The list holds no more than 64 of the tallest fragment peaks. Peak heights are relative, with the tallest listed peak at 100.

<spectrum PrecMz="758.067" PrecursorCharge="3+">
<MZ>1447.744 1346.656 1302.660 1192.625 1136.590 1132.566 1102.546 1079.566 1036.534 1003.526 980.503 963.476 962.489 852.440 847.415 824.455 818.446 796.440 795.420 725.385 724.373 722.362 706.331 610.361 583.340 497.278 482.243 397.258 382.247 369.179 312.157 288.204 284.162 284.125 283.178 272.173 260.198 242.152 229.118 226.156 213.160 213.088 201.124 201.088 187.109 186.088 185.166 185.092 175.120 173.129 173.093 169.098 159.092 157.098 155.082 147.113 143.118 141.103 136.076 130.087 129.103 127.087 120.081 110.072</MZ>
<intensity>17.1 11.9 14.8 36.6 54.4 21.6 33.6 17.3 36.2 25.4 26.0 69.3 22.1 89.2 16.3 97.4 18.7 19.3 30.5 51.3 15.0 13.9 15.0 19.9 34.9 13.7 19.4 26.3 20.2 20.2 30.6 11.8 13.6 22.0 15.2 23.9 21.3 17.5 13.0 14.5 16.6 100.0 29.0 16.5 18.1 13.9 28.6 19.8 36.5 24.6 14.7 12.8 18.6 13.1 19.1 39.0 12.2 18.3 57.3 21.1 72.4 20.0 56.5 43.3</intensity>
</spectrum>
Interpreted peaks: 147.11 y1 +K | 260.20 y2 +L | 397.26 y3 +H | 583.34 y4 +W | 795.42 y6 +PD | 852.44 y7 +G | 980.50 y8 +Q | 1079.57 y9 +V | 226.16 b2 +PK | 129.10 y1-H2O | 130.09 y1-NH3 | 963.48 y8-NH3 | 482.24 y8-NH3(2+) | 962.49 b9-NH3 | 1136.59 precursor(2+) | 312.16 internal DVP | 110.07 H immonium | 159.09 W immonium
Best match: PKVDIDVPDVDVQGPDWHLK [90%]
Molecular formula: C103H158N26O32
Monoisotopic mass: 2271.1535 Da
Matched intensity: 36%
Bonds covered: 9 of 19
Organism: Homo sapiens
Cleavage: one end was not made by the enzyme
Order not shown by the fragments: P1-K2, V3-D11, P15-D16

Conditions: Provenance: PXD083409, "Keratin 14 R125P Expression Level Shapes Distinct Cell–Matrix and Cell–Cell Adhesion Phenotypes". Sample from Homo sapiens. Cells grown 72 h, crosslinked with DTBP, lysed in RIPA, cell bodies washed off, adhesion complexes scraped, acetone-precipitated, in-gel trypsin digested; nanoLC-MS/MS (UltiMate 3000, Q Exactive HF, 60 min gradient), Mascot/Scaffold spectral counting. Recorded for this sample: material: integrin adhesion complexes from keratinocytes; time: 72 h culture; extract: DTBP-crosslinked integrin adhesion complex isolation, in-gel trypsin digestion. Digestion protease: trypsin. Run on Q Exactive HF.